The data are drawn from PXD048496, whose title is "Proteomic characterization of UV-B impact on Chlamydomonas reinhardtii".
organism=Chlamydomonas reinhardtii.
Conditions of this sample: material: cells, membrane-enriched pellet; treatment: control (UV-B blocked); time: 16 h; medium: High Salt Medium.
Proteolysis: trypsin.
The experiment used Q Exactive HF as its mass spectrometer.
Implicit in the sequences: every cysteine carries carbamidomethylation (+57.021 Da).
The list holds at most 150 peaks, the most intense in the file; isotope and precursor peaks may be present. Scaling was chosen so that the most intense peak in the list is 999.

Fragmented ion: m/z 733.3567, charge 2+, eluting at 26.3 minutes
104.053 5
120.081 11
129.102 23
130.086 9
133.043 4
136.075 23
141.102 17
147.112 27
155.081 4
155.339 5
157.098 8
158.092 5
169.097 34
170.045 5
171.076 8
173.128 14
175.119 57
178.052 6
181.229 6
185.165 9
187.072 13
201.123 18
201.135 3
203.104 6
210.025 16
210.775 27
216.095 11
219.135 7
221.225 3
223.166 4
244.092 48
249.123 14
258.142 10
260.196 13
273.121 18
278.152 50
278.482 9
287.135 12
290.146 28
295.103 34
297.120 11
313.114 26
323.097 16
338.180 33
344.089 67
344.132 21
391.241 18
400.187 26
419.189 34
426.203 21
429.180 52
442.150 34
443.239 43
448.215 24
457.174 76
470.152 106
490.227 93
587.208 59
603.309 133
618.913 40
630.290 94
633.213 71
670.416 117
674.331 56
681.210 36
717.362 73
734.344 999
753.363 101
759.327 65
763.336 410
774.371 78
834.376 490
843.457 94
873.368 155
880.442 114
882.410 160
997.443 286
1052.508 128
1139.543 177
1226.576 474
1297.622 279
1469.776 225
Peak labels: 175.119 y_1 +R, 443.239 y_4 +GPN, 753.363 y_6 +FY, 882.410 y_7 +E, 1052.508 y_9 +GI, 1139.543 y_10 +S, 1226.576 y_11 +S, 1297.622 y_12 +A, 169.097 b_2 +AP, 158.092 y_1-NH3, 426.203 y_4-NH3, 141.102 a_2, 258.142 SGI internal, 120.081 immonium F, 136.075 immonium Y
Best hit: APASSGIEFYGPNR
Probability correct: 99%
Other possibilities: none close
PTMs: none
Calculated monoisotopic mass: 1464.6997 Da
Precursor mass error: -0.6 ppm
Backbone bonds with an ion: 8 of 13
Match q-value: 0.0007
Source protein: Chlorophyll a-b binding protein, chloroplastic (LhcII-1.3, Q93WL4)
Position in protein: 32-45
Protein's organism: Chlamydomonas reinhardtii
Precursor neutral mass: 1464.699 Da
Specificity: one end was not made by the enzyme